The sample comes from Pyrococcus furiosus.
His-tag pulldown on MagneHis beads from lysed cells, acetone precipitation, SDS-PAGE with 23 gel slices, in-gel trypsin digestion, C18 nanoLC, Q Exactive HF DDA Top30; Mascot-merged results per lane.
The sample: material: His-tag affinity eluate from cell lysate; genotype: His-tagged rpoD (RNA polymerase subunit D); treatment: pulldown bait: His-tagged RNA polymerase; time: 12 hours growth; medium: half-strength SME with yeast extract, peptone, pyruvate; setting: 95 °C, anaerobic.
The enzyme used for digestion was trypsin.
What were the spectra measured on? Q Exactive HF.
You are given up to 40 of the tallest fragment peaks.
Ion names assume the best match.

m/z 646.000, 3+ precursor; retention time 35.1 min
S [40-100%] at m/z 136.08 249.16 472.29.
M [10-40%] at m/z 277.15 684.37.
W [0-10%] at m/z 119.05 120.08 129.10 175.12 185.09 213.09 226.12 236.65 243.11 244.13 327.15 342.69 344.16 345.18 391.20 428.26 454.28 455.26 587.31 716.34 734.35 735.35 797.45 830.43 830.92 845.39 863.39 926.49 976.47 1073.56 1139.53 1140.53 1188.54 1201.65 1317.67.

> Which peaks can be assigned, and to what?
[(175.12, "y1+"), (472.29, "y4+"), (236.65, "y4++"), (587.31, "y5+"), (684.37, "y6+"), (342.69, "y6++"), (797.45, "y7+"), (926.49, "y8+"), (1073.56, "y9+"), (1201.65, "y10+"), (830.43, "y15++"), (1139.53, "b10+"), (454.28, "y4-H2O+"), (455.26, "y4-NH3+"), (249.16, "a2+"), (185.09, "int. PD-CO"), (213.09, "int. PD"), (243.11, "int. GGQ"), (244.13, "int. DK"), (344.16, "int. GGQT"), (345.18, "int. TDK"), (120.08, "Imm-F"), (136.08, "Imm-Y"), (830.92, "y15++ iso1"), (1140.53, "b10+ iso1")]

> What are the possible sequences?
  YLGGQTDKFEIPDPTVR (0.99)